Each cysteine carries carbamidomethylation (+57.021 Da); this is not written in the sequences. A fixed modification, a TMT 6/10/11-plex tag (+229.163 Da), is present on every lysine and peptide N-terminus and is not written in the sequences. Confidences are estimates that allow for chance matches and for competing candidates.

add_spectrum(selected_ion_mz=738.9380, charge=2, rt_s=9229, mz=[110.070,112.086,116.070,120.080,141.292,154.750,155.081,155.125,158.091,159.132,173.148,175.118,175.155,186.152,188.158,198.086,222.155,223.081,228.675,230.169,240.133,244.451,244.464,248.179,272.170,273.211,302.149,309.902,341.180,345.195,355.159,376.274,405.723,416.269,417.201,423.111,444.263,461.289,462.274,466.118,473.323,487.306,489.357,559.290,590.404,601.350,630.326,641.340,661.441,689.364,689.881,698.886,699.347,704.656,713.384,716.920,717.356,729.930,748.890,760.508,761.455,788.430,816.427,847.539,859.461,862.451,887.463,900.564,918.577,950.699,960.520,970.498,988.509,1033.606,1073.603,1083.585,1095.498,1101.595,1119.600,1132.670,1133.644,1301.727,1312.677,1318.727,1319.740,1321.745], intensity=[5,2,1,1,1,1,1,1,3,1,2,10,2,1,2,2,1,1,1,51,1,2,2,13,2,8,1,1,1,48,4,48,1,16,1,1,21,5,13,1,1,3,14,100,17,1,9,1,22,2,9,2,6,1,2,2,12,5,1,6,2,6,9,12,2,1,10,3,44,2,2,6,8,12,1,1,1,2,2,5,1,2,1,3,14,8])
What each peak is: 376.274 = y1, 489.357 = y2, 590.404 = y3, 661.441 = y4, 760.508 = y5, 847.539 = y6, 918.577 = y7, 1033.606 = y8, 1132.670 = y9, 345.195 = b1, 444.263 = b2, 559.290 = b3, 630.326 = b4, 717.356 = b5, 816.427 = b6, 887.463 = b7, 988.509 = b8, 1101.595 = b9, 900.564 = y7-H2O, 699.347 = b5-H2O, 970.498 = b8-H2O, 1083.585 = b9-H2O, 416.269 = a2, 689.364 = a5, 788.430 = a6, 859.461 = a7, 960.520 = a8, 1073.603 = a9, 729.930 = p-H2O 2+, 230.169 = whole tag
Match: DVN(deam)ASVATIK (very strong, 99%)
Monoisotopic mass: 1475.8601 Da
Precursor mass error: +0.9 ppm
Intensity explained: 76%
Bond coverage: 9 of 9
Measured neutral mass: 1475.861 Da
Residues the ladder does not order: none

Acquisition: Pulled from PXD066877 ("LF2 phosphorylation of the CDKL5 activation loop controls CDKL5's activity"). The sample is from Chlamydomonas reinhardtii. Experimental condition: method: TMT 6-plex, Q Exactive Plus. The peptides result from digestion with trypsin. The fragments were produced by HCD.